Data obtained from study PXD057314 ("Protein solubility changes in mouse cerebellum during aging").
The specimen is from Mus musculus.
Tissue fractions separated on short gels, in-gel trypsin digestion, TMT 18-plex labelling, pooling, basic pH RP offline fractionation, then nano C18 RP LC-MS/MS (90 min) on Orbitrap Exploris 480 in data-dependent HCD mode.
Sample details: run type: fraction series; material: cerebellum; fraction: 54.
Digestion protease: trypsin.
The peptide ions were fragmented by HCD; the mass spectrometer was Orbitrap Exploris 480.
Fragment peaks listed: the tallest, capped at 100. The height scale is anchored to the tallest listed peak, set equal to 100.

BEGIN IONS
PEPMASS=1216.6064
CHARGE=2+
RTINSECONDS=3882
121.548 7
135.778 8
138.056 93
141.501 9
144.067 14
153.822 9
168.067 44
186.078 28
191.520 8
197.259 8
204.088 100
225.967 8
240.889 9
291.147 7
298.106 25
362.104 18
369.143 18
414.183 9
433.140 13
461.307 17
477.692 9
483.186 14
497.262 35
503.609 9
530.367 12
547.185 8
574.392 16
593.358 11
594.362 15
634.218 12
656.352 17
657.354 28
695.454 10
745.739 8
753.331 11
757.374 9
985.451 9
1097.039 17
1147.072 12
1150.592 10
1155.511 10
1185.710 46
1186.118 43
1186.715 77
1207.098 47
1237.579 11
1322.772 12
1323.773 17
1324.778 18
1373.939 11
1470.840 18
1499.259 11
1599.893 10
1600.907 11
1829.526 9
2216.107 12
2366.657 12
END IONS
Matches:
- (+42.01)-GDM(+15.99)ANSSIEFHPK(+304.21)PQQQR, probability 0.90
PTMs: acetylation on the N-terminus, oxidation on M3 and a TMTpro tag on K13
Theoretical neutral mass: 2431.1875 Da
Error: +4.4 ppm
Share of listed intensity explained: 20%
Bond coverage: 7 of 17
Protein match: Calcium-transporting ATPase (Atp2b3, Q0VF55)
Taxon: Mus musculus
Assignments: y7 (1185.710) | b3-CH4SO (298.106) | b3 (362.104) | y8 13C2 (1324.778) | b4-CH4SO (369.143) | y8 13C (1323.773) | y5 (656.352) | b5-CH4SO (483.186) | b4 (433.140) | b6 (634.218) | y8 (1322.772) | b5 (547.185)